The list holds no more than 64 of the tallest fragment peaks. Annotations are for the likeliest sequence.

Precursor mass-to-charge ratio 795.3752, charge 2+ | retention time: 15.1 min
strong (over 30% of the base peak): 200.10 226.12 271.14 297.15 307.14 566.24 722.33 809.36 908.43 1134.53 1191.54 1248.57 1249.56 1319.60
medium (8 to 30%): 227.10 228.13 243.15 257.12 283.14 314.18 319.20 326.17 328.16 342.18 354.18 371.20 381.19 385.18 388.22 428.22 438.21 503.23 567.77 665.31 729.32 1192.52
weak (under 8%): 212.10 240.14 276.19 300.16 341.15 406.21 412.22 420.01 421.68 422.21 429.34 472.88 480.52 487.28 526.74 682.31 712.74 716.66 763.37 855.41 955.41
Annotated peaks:
307.14  y2 +C(+57.02)K
406.21  y3 +V
566.24  y4 +C(+57.02)
665.31  y5 +V
722.33  y6 +G
809.36  y7 +S
908.43  y8 +V
1134.53  y10 +PE
567.77  y10++
1191.54  y11 +G
1248.57  y12 +G
1319.60  y13 +A
200.10  b3 +AGA
271.14  b4 +A
342.18  b5 +A
682.31  b9
381.19  b6-H2O
438.21  b7-H2O
763.37  b10-H2O
243.15  a4
314.18  a5
212.10  int(GGP)
227.10  int(PE)
257.12  int(AAGG)
283.14  int(AGGP)
326.17  int(PEV)
341.15  int(GGPE)
Top candidate: AGAAAGGPEVSGVC(+57.02)VC(+57.02)K - secure, 99%
Modifications: carbamidomethylation on C14 and carbamidomethylation on C16
Chemical formula: C64H108N20O23S2
Theoretical neutral mass: 1588.7338 Da
Error: +1.3 ppm
Share of listed intensity explained: 72%
Bonds covered: 12 of 16
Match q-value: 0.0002

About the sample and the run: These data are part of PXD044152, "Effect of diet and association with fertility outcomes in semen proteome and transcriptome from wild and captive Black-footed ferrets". The sample material stems from Mustela nigripes. Sample details: material: semen (pooled by diet group); method: C18 nanoLC 60 min, Orbitrap Exploris 480, data-dependent acquisition. Proteins were subjected to digestion with trypsin.